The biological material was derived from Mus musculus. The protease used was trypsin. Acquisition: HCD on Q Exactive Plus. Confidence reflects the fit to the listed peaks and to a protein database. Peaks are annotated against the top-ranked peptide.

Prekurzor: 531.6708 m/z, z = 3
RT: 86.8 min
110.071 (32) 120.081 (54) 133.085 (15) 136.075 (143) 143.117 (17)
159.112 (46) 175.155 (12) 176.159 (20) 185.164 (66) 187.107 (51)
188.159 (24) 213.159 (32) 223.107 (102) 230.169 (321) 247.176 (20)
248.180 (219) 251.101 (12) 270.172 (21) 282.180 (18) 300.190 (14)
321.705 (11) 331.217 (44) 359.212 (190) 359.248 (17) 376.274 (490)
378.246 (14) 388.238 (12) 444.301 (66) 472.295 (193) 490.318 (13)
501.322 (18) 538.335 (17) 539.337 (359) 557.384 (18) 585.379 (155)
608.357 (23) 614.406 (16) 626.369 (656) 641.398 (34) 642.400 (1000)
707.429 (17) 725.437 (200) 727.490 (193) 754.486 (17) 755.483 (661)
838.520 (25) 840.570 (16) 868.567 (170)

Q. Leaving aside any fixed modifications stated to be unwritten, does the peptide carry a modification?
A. Yes. Reportable: a TMT 6/10/11-plex tag on the N-terminus and a TMT 6/10/11-plex tag on K10.

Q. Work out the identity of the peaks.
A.
642.400: b4
755.483: b5
626.369: y3
376.274: y1
539.337: y2
230.169: whole tag
725.437: y4
472.295: b2
727.490: a5
359.212: b1
868.567: b6
585.379: b3
136.075: immonium Y
223.107: SY-CO internal
185.164: IV-CO internal
444.301: a2
187.107: VS internal
159.112: VS-CO internal
331.217: a1
213.159: IV internal
838.520: y5
608.357: y3-H2O
270.172: y2^2
557.384: a3
282.180: IVS-H2O internal
359.248: y1-NH3
707.429: y4-H2O
614.406: a4
840.570: a6
300.190: IVS internal
251.101: SY internal

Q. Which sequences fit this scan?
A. [+229.1629]-EILGIIVSYK[+229.1629] (95%)